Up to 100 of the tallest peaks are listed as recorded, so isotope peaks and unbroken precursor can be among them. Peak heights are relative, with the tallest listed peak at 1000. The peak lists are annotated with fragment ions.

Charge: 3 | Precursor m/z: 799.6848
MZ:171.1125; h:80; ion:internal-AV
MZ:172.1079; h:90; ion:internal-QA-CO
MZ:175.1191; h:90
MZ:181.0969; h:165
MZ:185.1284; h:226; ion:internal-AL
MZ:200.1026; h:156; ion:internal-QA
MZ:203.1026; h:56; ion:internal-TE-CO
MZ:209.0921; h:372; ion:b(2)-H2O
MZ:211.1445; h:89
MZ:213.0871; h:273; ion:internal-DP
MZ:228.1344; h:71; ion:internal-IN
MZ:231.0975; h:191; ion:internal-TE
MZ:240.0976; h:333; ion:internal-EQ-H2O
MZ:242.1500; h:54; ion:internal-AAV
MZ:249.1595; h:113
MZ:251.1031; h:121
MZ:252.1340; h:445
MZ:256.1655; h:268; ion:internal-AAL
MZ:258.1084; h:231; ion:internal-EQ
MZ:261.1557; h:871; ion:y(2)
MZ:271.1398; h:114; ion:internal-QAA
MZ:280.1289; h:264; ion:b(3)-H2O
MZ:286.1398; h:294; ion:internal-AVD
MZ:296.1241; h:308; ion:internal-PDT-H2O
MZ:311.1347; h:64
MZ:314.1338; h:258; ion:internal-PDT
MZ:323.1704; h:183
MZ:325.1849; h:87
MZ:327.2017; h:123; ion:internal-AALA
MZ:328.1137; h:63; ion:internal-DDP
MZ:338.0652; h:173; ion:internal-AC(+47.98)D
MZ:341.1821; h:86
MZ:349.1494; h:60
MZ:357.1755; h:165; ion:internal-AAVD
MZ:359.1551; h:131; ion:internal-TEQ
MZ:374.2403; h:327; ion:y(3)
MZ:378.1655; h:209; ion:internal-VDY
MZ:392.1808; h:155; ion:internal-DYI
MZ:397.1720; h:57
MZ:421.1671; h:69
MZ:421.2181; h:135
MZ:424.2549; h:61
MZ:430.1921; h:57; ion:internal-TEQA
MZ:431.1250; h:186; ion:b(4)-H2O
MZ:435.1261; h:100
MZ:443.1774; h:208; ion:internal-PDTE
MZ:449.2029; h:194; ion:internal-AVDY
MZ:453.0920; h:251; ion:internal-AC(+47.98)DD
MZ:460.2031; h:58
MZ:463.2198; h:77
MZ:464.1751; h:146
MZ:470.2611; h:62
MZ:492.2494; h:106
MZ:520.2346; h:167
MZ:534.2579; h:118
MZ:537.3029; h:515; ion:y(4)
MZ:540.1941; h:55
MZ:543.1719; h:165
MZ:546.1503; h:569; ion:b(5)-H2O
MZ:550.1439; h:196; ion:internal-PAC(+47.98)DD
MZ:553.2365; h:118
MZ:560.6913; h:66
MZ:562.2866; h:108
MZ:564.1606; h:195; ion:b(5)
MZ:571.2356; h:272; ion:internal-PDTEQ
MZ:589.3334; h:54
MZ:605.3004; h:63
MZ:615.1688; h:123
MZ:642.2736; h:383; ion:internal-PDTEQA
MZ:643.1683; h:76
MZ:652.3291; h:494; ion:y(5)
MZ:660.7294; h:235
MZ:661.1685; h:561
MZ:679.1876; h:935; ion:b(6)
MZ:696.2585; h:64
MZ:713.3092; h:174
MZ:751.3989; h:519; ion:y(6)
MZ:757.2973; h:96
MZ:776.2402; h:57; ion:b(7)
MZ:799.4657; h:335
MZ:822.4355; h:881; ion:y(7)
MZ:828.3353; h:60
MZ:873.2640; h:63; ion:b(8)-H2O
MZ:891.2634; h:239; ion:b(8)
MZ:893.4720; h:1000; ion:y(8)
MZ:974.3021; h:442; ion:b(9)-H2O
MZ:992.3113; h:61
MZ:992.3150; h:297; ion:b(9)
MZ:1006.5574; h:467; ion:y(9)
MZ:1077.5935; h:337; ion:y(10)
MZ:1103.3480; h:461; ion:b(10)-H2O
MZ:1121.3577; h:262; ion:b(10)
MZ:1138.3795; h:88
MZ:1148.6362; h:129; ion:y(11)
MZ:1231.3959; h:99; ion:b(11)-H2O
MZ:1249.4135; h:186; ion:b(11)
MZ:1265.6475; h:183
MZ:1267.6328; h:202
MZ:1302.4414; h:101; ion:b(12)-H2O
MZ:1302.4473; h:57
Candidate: EPAC(+47.98)DDPDTEQAALAAVDYINK - fairly high
Modifications: trioxidation on C4 | Theoretical neutral mass: 2396.0326 Da | Mass error: +0.0 ppm | Intensity explained: 74% | Backbone bonds with an ion: 16 of 21 | Precursor neutral mass: 2396.033 Da | Residues whose order the peaks leave open: E1-D5, N21-K22

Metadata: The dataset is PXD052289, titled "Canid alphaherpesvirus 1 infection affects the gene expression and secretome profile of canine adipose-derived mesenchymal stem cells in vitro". The sample comes from Canis lupus familiaris. Experimental condition: material: secretome (conditioned medium) of adipose-derived mesenchymal stem cells; medium: DMEM low glucose. Protein digestion was performed with trypsin. Recorded on Q Exactive Plus.